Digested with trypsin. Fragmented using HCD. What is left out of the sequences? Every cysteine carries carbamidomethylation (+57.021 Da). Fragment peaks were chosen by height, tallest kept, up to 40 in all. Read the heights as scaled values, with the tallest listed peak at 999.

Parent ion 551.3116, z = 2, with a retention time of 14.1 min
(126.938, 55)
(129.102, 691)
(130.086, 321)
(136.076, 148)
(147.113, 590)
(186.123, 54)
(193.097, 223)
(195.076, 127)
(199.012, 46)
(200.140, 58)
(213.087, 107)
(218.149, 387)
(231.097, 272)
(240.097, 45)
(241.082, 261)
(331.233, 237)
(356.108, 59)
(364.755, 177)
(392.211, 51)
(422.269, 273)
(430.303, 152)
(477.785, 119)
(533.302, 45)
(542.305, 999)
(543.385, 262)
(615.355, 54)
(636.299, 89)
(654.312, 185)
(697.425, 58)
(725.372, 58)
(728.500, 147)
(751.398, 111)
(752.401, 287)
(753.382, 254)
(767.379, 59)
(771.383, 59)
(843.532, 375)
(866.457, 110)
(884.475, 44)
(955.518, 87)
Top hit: EEDGKLVLAK
Confidence: confident, 99%
Elemental formula: C48H84N12O17
Bonds covered: 7 of 9
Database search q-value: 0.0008
Stretches of unproven order: G4-K5
Interpreted peaks:
mz,ion
147.113,y1
218.149,y2
331.233,y3
430.303,y4
543.385,y5
728.500,y7
364.755,y7 2+
843.532,y8
422.269,y8 2+
771.383,b7
884.475,b8
955.518,b9
129.102,y1-H2O
130.086,y1-NH3
200.140,y2-H2O
477.785,y9-H2O 2+
241.082,b2-H2O
356.108,b3-H2O
654.312,b6-H2O
753.382,b7-H2O
866.457,b8-H2O
231.097,a2
542.305,precursor-H2O 2+
186.123,int GK